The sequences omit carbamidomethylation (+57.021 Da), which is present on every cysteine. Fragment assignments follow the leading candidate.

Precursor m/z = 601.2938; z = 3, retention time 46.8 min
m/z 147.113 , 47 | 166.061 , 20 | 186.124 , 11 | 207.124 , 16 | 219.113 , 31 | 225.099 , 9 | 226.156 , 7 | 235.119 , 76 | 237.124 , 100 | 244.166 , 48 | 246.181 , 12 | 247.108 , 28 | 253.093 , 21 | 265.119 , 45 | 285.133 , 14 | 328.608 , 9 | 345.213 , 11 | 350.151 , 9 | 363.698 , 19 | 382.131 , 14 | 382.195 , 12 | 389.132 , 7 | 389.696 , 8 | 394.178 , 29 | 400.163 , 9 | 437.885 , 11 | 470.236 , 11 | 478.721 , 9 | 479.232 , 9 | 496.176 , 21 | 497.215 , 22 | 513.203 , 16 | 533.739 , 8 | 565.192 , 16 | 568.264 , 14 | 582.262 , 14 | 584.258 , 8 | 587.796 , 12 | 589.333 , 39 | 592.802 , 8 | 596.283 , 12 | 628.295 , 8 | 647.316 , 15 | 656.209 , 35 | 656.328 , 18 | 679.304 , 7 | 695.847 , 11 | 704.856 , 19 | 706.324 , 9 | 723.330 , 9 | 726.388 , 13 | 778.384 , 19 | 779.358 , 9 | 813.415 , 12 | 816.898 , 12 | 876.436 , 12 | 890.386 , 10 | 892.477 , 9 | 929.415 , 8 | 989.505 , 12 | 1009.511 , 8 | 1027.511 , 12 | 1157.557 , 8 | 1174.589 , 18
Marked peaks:
  147.113 y1
  246.181 y2
  589.333 y6
  726.388 y7
  363.698 y7^2
  813.415 y8
  1027.511 y10
  1174.589 y11
  587.796 y11^2
  656.328 y12^2
  704.856 y13^2
  470.236 y13^3
  778.384 y14^2
  247.108 b2
  394.178 b3
  628.295 b5
  890.386 b7
  679.304 b12^2
  1009.511 y10-H2O
  1157.557 y11-NH3
  647.316 y12-H2O^2
  695.847 y13-H2O^2
  219.113 a2
  400.163 HFD internal
  497.215 PHFD internal
  596.283 PHFDV internal
Interpretation: T[Dehydrated]YFPHFDVSHGSAQVK
Probability: 0.85
Runners-up: none of these, probability 0.15
Modified residues: dehydration on T1; Formula: C84H116N22O23; Calculated monoisotopic mass: 1800.8584 Da; Error: +0.7 ppm; Share of listed intensity explained: 40%; Backbone bonds with an ion: 12 of 15; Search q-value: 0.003; Observed mass: 1800.860 Da

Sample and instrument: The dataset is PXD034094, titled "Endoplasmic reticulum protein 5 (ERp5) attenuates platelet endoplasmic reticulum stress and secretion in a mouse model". The sample was prepared from Mus musculus. Sample conditions: genotype: wild type; material: platelet releasate; treatment: thrombin 0.5 U/ml; time: 5 min; sex: male. Peptides were produced with trypsin as the protease. Instrument = Q Exactive HF; fragmentation = HCD.